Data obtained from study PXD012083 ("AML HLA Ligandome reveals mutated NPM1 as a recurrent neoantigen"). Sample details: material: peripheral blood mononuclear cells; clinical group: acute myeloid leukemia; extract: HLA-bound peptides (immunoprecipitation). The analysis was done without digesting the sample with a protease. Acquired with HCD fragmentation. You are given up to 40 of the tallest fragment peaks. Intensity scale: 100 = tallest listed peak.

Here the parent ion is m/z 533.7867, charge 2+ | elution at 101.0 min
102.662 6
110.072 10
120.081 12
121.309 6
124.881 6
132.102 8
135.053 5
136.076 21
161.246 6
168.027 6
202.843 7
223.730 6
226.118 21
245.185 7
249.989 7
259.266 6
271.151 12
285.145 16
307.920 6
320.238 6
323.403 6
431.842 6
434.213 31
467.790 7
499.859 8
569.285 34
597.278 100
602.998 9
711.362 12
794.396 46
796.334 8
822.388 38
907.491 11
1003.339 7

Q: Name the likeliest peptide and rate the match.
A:
* NRYYPQIL (prob. 0.99)

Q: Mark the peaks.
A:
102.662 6 ?
110.072 10 ?
120.081 12 ?
121.309 6 ?
124.881 6 ?
132.102 8 y1
135.053 5 ?
136.076 21 Y immonium
161.246 6 ?
168.027 6 ?
202.843 7 ?
223.730 6 ?
226.118 21 internal-PQ
245.185 7 y2
249.989 7 ?
259.266 6 ?
271.151 12 b2
285.145 16 ?
307.920 6 ?
320.238 6 ?
323.403 6 ?
431.842 6 ?
434.213 31 b3
467.790 7 ?
499.859 8 ?
569.285 34 a4
597.278 100 b4
602.998 9 ?
711.362 12 ?
794.396 46 a6
796.334 8 ?
822.388 38 b6
907.491 11 ?
1003.339 7 ?